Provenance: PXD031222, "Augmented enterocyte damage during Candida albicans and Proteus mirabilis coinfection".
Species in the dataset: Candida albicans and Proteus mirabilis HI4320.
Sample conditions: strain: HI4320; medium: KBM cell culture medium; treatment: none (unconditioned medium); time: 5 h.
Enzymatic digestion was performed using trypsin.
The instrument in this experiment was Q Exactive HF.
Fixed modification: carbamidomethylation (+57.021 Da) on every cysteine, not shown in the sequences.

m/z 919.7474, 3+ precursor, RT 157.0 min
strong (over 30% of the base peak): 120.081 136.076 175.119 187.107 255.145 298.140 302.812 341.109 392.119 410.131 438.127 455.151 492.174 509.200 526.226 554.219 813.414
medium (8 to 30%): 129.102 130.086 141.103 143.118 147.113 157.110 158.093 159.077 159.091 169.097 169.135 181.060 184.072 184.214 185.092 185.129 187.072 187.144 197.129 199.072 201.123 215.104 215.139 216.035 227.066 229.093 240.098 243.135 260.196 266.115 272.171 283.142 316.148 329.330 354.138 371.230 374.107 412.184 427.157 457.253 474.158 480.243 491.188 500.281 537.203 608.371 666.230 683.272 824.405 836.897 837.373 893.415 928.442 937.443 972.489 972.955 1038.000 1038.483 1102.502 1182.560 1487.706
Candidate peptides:
  [-17.0265]-QDNNVEMASLEACIRDDLNENAPR [confident]
Explained intensity: 42%; Cleavages seen: 12 of 23; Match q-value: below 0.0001; From protein: Glutamine--tRNA ligase (glnS, B4EV71); Measured neutral mass: 2756.220 Da; Stretches of unproven order: Q1-D2, M7-S9, E11-D16, L18-E20, N21-A22
Annotated peaks: 554.219 b5; 455.151 b4; 438.127 b4-NH3; 813.414 y7; 255.145 y2-NH3; 526.226 a5; 341.109 b3; 175.119 y1; 272.171 y2; 227.066 b2; 666.230 b6-NH3; 928.442 y8; 427.157 a4; 457.253 y4; 1102.502 y19²⁺; 683.272 b6; 836.897 y14²⁺; 537.203 b5-NH3; 1182.560 y10-NH3; 893.415 y15²⁺; 283.142 internal NAP; 1038.000 y18²⁺; 412.184 internal ENAP; 199.072 a2; 157.110 y1-H2O; 158.093 y1-NH3